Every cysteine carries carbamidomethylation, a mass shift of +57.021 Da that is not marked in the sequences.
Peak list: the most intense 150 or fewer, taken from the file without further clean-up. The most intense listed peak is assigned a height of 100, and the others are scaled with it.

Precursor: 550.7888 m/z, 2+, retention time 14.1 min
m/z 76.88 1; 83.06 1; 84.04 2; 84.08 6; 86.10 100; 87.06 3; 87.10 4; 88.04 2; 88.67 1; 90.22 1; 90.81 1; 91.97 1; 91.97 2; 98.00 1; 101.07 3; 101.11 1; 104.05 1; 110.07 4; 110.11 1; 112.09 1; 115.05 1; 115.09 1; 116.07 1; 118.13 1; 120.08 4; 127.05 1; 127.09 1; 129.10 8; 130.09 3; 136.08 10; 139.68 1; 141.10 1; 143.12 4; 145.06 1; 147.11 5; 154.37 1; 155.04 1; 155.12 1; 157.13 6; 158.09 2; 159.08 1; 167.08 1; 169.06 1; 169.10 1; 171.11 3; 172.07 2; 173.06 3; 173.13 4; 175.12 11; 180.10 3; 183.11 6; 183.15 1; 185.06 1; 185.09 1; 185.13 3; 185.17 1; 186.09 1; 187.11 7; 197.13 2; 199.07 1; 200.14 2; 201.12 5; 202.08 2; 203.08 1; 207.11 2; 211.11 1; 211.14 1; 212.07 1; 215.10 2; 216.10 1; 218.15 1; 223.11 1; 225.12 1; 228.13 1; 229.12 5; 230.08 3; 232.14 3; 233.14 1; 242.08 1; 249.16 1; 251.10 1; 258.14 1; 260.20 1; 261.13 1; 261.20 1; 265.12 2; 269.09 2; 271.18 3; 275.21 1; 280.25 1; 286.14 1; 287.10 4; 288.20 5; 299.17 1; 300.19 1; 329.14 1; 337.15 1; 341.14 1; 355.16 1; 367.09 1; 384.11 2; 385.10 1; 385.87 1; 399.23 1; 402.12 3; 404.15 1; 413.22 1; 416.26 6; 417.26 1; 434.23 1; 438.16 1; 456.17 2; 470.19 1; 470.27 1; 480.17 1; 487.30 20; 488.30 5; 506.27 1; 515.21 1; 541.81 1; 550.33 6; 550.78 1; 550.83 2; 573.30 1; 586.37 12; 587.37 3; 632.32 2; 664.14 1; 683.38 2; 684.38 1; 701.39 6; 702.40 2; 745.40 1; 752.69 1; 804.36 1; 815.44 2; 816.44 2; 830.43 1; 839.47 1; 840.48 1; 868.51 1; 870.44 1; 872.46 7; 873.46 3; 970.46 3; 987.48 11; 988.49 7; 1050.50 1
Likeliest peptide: IN(+0.98)GNDVAQIR - 0.99
Modifications: deamidation on N2 | Calculated monoisotopic mass: 1099.5622 Da | Error: +0.8 ppm | Backbone bonds with an ion: 9 of 9 | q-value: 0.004 | Observed mass: 1099.563 Da | Order not shown by the fragments: none
Fragment matches:
imm(Q-17) 84.04
imm(L/I) 86.10
imm(N) 87.06
imm(L/I)+i 87.10
imm(D) 88.04
imm(Q) 101.07
imm(R-17) 112.09
VA-28 internal 143.12
N(+0.98)G-28 internal 145.06
y1-17 158.09
VA internal 171.11
GN internal 172.07
N(+0.98)G internal 173.06
y1 175.12
DV-28 internal 187.11
a2 201.12
ND-28 internal 202.08
ND-28 internal+i 203.08
b2-18 211.11
DV internal 215.10
b2 229.12
ND internal 230.08
a3 258.14
y2-17 271.18
b3 286.14
N(+0.98)GN internal 287.10
y2 288.20
VAQ internal 299.17
NDV internal 329.14
y3-17 399.23
N(+0.98)GND internal 402.12
y3 416.26
y3+i 417.26
y4-17 470.27
y4 487.30
y4+i 488.30
b5 515.21
y5 586.37
y5+i 587.37
y6-18 683.38
y6-18+i 684.38
y6 701.39
y6+i 702.40
y7 815.44
y7+i 816.44
y8 872.46
y8+i 873.46
y9-17 970.46
y9 987.48
y9+i 988.49

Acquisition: Peptides were produced with trypsin as the protease. The instrument in this experiment was Q Exactive; ions were fragmented by HCD.